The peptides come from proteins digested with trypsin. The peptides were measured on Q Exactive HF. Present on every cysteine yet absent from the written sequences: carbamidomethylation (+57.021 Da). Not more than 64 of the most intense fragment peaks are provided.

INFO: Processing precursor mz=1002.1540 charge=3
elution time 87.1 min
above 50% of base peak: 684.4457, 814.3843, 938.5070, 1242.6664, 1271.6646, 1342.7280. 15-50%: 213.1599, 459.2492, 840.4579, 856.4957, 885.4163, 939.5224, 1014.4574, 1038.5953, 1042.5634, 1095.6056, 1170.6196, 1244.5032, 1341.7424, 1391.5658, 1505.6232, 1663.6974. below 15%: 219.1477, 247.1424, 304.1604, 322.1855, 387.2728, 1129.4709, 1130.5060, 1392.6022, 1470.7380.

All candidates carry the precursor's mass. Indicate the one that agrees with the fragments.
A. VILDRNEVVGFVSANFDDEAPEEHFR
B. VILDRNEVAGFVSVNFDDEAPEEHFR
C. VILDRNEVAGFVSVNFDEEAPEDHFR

Choice A (VILDRNEVVGFVSANFDDEAPEEHFR). Matched ions (b and y): 17 for A, 12 for B and 9 for C.

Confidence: 99%
Matched peaks:
213.1599 → b2
219.1477 → internal FV-CO
247.1424 → internal FV
322.1855 → y2
459.2492 → y3
814.3843 → y6
840.4579 → b7
885.4163 → y7
939.5224 → b8
1014.4574 → y8
1038.5953 → b9
1095.6056 → b10
1129.4709 → y9
1242.6664 → b11
1244.5032 → y10
1341.7424 → b12
1391.5658 → y11
1505.6232 → y12
1663.6974 → y14